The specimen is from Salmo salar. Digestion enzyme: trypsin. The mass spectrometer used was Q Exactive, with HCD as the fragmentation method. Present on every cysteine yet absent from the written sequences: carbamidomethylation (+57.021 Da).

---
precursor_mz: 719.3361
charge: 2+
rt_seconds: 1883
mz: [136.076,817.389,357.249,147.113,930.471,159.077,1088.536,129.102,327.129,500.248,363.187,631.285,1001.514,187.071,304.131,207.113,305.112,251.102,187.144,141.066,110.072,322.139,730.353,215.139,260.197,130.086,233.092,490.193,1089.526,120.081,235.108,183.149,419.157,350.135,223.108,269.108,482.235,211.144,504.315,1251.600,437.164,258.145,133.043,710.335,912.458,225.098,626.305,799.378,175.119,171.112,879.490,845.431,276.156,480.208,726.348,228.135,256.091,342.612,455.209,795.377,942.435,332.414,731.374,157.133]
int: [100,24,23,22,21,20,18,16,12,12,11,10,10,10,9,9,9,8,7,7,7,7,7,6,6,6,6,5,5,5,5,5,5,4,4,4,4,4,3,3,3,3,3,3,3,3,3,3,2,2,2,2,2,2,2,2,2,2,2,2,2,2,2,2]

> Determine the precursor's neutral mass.
The neutral mass is 1436.658 Da, from (m/z − 1.00728) × 2.

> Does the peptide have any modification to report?
Yes, the peptide bears deamidation on N1.

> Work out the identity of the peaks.
H immonium = 110.07, y1-18 = 129.10, y1-17 = 130.09, Y immonium = 136.08, y1 = 147.11, a2 = 159.08, b2 = 187.07, int. AY-28 = 207.11, int. YS-28 = 223.11, int. HS = 225.10, int. YS-18 = 233.09, int. AY = 235.11, int. YS = 251.10, y2-18 = 258.15, int. MH = 269.11, y2 = 276.16, a3 = 322.14, b3 = 350.14, y3 = 363.19, b4-18 = 419.16, b4 = 437.16, int. SVMH = 455.21, y4-18 = 482.24, b5-18 = 490.19, y4 = 500.25, y11(2+) = 626.31, y5 = 631.29, prec-18(2+) = 710.34, y6 = 730.35, y7-18 = 799.38, y7 = 817.39, y8-18 = 912.46, y8 = 930.47, y9 = 1001.51, y10 = 1088.54, y11 = 1251.60

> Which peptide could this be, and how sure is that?
N(+0.98)AYSALSVMHSEK [98%]

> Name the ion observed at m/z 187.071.
The signal at m/z 187.071 corresponds to b2, namely the first 2 residues (NA), charge 1+.

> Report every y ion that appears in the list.
y1, y2, y3, y4, y5, y6, y7, y8, y9, y10 and y11.

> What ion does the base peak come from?
Peak at m/z 136.076, assigned Y immonium: the immonium ion of tyrosine.